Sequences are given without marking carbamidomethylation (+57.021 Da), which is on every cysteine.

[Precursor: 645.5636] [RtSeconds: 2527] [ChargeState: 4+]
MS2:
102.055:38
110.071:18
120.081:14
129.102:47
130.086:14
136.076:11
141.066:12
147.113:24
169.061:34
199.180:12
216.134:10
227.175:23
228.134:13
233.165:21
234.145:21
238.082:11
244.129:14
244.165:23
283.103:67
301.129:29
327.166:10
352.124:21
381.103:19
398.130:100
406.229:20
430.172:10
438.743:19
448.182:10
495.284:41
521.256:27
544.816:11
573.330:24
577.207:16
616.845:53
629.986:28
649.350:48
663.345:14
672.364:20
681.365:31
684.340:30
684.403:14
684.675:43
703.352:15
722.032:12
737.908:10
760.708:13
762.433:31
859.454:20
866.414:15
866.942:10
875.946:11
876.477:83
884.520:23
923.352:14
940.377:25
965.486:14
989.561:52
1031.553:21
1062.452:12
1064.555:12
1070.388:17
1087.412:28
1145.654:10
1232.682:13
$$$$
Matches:
1. EGNDLYHEM(ox)IESGVINLKDATSK | 0.99
Monoisotopic mass: 2578.2221 Da
Mass error: +1.2 ppm
Backbone bonds with an ion: 17 of 22
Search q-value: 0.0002
Neutral mass: 2578.225 Da
Annotated peaks: 398.130 b4-H2O, 876.477 y8, 283.103 b3-H2O, 616.845 y12++, 989.561 y9, 649.350 y6, 129.102 y1-H2O, 684.675 y18+++ 13C, 495.284 y9++, 102.055 a1, 169.061 b2-H2O, 762.433 y7, 681.365 y13++, 684.340 y18+++, 301.129 internal YH, 629.986 y17+++, 1087.412 b9-H2O, 521.256 y5, 940.377 b8-H2O, 573.330 y11++, 147.113 y1, 234.145 y2, 406.229 y4, 672.364 y13-H2O++, 859.454 y8-NH3, 438.743 y8++, 110.071 immonium H, 577.207 internal YHEM(ox), 244.129 internal KD, 130.086 y1-NH3, 228.134 internal IN, 1232.682 y12, 722.032 y19+++, 875.946 y16++, 136.076 immonium Y, 544.816 y10++, 1145.654 y11, 737.908 y14++, 216.134 y2-H2O, 866.942 y16-H2O++, 430.172 internal YHE

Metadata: The sample originates from Homo sapiens. Experimental condition: material: right atrium biopsy; clinical group: mitral valve regurgitation; fraction: 7. The proteins had been digested by trypsin. Which instrument and fragmentation? Q Exactive and HCD.